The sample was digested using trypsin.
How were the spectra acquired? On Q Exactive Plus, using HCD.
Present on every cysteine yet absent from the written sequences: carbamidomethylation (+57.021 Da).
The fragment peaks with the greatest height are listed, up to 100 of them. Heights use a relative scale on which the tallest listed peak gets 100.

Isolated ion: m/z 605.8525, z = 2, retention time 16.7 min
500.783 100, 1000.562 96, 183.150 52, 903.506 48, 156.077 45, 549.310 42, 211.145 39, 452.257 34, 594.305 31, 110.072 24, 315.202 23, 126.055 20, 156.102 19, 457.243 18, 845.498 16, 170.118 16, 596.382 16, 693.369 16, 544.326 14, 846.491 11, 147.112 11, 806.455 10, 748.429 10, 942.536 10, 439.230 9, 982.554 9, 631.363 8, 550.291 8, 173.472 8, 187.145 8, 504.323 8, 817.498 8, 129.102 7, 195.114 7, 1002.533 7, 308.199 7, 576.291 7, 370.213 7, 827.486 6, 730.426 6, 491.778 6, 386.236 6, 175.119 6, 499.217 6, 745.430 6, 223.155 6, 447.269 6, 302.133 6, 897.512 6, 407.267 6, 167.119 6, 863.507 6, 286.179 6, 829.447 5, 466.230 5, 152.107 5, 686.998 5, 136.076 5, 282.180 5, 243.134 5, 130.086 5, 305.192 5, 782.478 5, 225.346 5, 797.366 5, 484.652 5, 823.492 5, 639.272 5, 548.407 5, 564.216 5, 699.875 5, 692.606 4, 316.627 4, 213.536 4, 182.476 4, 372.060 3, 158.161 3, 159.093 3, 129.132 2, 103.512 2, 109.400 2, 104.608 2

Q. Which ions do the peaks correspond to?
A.
H immonium: 110.072
y1: 156.077
internal PP-CO: 167.119
a2: 183.150
internal PP: 195.114
b2: 211.145
b3: 308.199
y2: 370.213
internal PPLV: 407.267
y3-H2O: 439.230
internal PLVH: 447.269
y7²⁺: 452.257
y3: 457.243
y8-H2O²⁺: 491.778
y8²⁺: 500.783
internal PPPLV: 504.323
internal PPLVH: 544.326
y9²⁺: 549.310
y4-H2O: 576.291
y4: 594.305
internal PPLVHS: 631.363
y5: 693.369
y6: 806.455
b8-H2O: 823.492
y7: 903.506
y8-H2O: 982.554
y8: 1000.562

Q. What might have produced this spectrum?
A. IPPPLVHSK(+86.04)H, 0.90

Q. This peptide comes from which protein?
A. Creatine kinase U-type, mitochondrial (Ckmt1, P30275), residues 409 to 418.

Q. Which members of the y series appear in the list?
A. y1, y2, y3, y4, y5, y6, y7, y8 and y9.

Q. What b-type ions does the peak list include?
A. b2 and b3.